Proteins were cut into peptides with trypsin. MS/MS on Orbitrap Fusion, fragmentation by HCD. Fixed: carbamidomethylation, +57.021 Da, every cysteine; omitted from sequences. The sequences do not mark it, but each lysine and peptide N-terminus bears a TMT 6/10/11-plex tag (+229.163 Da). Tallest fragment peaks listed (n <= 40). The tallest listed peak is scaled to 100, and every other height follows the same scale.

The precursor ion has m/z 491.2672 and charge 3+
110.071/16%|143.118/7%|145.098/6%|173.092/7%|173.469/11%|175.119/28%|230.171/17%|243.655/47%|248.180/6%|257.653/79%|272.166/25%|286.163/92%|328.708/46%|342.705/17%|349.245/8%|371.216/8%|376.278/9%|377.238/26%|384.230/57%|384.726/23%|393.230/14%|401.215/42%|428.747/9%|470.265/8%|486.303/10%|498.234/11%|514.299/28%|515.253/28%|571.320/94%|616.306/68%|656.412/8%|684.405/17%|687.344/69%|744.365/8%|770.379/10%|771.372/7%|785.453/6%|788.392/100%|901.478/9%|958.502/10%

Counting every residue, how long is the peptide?
It contains 11 residues.

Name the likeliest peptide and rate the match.
FHGLTATNPER
Chance of being right: 99%

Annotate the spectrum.
110.071 [imm. H], 145.098 [internal TA-CO], 173.092 [internal TA], 175.119 [y1+], 230.171 [intact tag], 257.653 [b2++], 286.163 [b3++], 342.705 [b4++], 349.245 [a1+], 377.238 [b1+], 393.230 [b5++], 401.215 [y3+], 428.747 [b6++], 470.265 [b7-H2O++], 486.303 [a2+], 498.234 [y4-NH3+], 514.299 [b2+], 515.253 [y4+], 571.320 [b3+], 616.306 [y5+], 656.412 [a4+], 684.405 [b4+], 687.344 [y6+], 770.379 [y7-H2O+], 771.372 [y7-NH3+], 785.453 [b5+], 788.392 [y7+], 901.478 [y8+], 958.502 [y9+]

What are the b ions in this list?
b1, b2, b3, b4, b5 and b6.

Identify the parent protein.
Syntaxin 6 (CHLRE_06g290100v5, Q8S4W5), residues 28 to 38.